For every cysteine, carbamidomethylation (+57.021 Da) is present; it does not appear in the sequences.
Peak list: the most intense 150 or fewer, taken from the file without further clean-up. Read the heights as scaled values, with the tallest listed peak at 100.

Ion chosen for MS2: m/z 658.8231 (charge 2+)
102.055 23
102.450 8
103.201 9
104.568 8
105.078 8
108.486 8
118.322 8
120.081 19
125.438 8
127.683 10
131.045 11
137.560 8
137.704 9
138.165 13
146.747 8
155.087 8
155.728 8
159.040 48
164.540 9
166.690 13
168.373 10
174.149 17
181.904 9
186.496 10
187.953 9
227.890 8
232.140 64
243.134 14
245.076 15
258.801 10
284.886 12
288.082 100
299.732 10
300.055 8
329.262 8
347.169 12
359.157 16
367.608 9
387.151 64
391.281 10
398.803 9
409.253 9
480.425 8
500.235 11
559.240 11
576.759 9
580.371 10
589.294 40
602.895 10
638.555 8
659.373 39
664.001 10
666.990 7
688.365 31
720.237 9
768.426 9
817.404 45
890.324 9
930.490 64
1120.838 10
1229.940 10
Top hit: (carb)-DEVLEVLEDGR (0.99)
Mods: carbamylation on the N-terminus
Chemical formula: C54H89N15O23
Theoretical neutral mass: 1315.6256 Da
Share of listed intensity explained: 54%
Bond coverage: 8 of 10
Source protein: Epidermal growth factor receptor kinase substrate 8-like protein 2 (EPS8L2, Q9H6S3)
Protein positions: 516-526
Precursor neutral mass: 1315.632 Da
Peak identities: 232.140: y2+, 347.169: y3+, 589.294: y5+, 688.365: y6+, 817.404: y7+, 930.490: y8+, 159.040: b1+, 288.082: b2+, 387.151: b3+, 500.235: b4+, 131.045: a1+, 359.157: a3+, 243.134: int LE, 245.076: int ED, 102.055: immonium E

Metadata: Organism(s): Homo sapiens. Experimental condition: clinical group: histologically normal; time: adult; material: lung; extract: basic reversed-phase peptide fractionation; method: basic reversed-phase fractionation, LTQ Orbitrap Velos; fraction: 04. The proteins were cleaved with trypsin. Fragmentation by HCD.